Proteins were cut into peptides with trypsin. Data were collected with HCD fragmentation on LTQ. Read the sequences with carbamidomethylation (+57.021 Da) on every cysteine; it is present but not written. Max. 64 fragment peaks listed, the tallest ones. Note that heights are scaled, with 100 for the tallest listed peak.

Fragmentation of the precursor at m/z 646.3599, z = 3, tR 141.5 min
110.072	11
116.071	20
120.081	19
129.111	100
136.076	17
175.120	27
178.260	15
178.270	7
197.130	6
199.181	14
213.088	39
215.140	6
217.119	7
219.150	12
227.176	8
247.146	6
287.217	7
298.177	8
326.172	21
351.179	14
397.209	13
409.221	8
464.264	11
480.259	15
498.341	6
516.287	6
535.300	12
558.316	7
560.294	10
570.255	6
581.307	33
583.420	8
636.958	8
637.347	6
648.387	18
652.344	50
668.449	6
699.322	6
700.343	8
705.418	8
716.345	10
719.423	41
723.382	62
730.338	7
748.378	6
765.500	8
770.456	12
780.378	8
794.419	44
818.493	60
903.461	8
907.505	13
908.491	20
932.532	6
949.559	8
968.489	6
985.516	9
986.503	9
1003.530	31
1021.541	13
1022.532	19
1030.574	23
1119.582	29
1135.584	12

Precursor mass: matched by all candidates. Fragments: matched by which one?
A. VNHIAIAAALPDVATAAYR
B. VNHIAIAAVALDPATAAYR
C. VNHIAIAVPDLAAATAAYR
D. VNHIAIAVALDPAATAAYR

The answer is C. Matched b and y ions stand at 10 for A, 10 for B, 18 for C and 14 for D.

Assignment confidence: confident
Labelled peaks:
175.120 → y1 +R
409.221 → y3 +AY
480.259 → y4 +A
581.307 → y5 +T
652.344 → y6 +A
723.382 → y7 +A
794.419 → y8 +A
907.505 → y9 +L
1022.532 → y10 +D
1119.582 → y11 +P
560.294 → y11(2+)
351.179 → b3 +VNH
464.264 → b4 +I
535.300 → b5 +A
648.387 → b6 +I
719.423 → b7 +A
818.493 → b8 +V
1030.574 → b10 +PD
197.130 → int. VP
213.088 → int. PD
326.172 → int. PDL
397.209 → int. PDLA
110.072 → immonium H
136.076 → immonium Y